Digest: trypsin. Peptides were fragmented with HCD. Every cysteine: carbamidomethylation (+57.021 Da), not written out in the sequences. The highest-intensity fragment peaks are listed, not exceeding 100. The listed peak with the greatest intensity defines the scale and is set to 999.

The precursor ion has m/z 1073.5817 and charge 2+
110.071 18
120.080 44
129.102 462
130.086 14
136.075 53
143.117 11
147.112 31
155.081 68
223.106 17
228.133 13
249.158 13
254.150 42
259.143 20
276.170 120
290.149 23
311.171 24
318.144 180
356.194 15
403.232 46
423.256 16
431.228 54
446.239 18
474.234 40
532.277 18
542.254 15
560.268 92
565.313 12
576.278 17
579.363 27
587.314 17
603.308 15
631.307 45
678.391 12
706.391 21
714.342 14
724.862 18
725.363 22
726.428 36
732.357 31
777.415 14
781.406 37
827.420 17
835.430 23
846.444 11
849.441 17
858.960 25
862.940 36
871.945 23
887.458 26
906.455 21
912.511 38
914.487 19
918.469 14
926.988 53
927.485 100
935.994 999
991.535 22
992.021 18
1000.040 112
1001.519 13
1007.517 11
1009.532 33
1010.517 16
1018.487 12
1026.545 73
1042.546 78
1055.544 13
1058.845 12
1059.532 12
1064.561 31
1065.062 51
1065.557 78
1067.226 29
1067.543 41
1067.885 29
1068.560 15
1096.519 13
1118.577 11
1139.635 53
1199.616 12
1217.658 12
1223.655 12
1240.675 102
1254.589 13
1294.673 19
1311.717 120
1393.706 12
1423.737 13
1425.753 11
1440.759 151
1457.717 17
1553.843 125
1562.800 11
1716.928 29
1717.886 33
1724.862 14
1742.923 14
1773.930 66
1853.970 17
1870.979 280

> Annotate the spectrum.
147.112 y1 +K, 423.256 y3 +LY, 579.363 y4 +R, 726.428 y5 +F, 912.511 y6 +W, 1026.545 y7 +N, 1139.635 y8 +L, 1240.675 y9 +T, 1311.717 y10 +A, 1440.759 y11 +E, 1553.843 y12 +L, 858.960 y13++ +Y, 1773.930 y14 +G, 887.458 y14++, 1870.979 y15 +P, 935.994 y15++, 1000.040 y16++ +K, 276.170 b2 +FK, 706.391 b6, 835.430 b7 +E, 1007.517 b9 +AT, 129.102 y1-H2O, 130.086 y1-NH3, 1009.532 y7-NH3, 1223.655 y9-NH3, 1423.737 y11-NH3, 1853.970 y15-NH3, 926.988 y15-H2O++, 927.485 y15-NH3++, 259.143 b2-NH3, 356.194 b3-NH3, 576.278 b5-NH3, 992.021 b16-NH3++, 678.391 a6, 1064.561 parent-H2O++, 1065.062 parent-NH3++, 155.081 internal PG, 228.133 internal LN, 318.144 internal PGY, 431.228 internal PGYL, 446.239 internal KPGY, 560.268 internal PGYLE, 631.307 internal PGYLEA, 120.080 F immonium, 136.075 Y immonium, 1065.557 parent-NH3++ 13C

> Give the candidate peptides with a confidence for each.
FKPGYLEATLNWFRLYK
ID confidence: almost certain
Other contenders: -

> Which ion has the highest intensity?
Ion y15++ is the peak at m/z 935.994: the last 15 residues (PGYLEATLNWFRLYK), charge 2+.

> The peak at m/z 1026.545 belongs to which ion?
m/z 1026.545, ion y7, the last 7 residues (NWFRLYK), charge 1+.

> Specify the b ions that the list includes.
b2, b6, b7 and b9.